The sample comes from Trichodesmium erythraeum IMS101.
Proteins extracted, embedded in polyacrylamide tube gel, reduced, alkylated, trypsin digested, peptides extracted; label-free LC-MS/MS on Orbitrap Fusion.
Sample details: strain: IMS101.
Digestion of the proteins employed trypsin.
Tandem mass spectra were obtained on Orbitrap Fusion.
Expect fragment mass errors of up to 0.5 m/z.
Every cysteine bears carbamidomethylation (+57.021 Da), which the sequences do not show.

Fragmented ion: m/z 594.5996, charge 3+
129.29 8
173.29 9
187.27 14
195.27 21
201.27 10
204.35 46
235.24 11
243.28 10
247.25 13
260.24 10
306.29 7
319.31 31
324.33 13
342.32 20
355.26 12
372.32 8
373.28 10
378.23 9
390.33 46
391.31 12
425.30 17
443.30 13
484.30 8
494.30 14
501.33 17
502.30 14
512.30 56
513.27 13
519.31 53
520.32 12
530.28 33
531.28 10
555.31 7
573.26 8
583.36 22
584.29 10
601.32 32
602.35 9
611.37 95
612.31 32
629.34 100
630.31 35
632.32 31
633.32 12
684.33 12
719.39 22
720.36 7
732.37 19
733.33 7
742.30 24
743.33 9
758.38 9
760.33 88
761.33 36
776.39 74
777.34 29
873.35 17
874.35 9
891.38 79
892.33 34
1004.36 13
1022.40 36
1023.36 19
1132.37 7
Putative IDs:
* HGFTSVMMDGSLEADGK 99%
PTMs: none; Elemental formula: C74H116N20O27S2; Share of listed intensity explained: 75%; Bonds covered: 12 of 16; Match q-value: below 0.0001; Protein match: Fructose-1,6-bisphosphate aldolase (Tery_4099, Q10XB7); Residues: 97-113; Observed mass: 1780.777 Da
Ions assigned:
y2 204.35
y5²⁺ 260.24
b6-H2O²⁺ 306.29
y3 319.31
b3 342.32
y4-H2O 372.32
y4-NH3 373.28
y4 390.33
y4+i 391.31
b4-H2O 425.30
b4 443.30
y5-H2O 501.33
y5 519.31
y5+i 520.32
b5 530.28
b5+i 531.28
a6 601.32
b6-H2O 611.37
b6-H2O+i 612.31
b6 629.34
b6+i 630.31
y6 632.32
y6+i 633.32
y7 719.39
y7+i 720.36
b14²⁺ or a7 732.37
b7-H2O 742.30
b7-H2O+i 743.33
y8-H2O 758.38
b7 760.33
b7+i 761.33
y8 776.39
y8+i 777.34
b8 or y9 891.38
y10 1022.40
y10+i 1023.36
b11-H2O 1132.37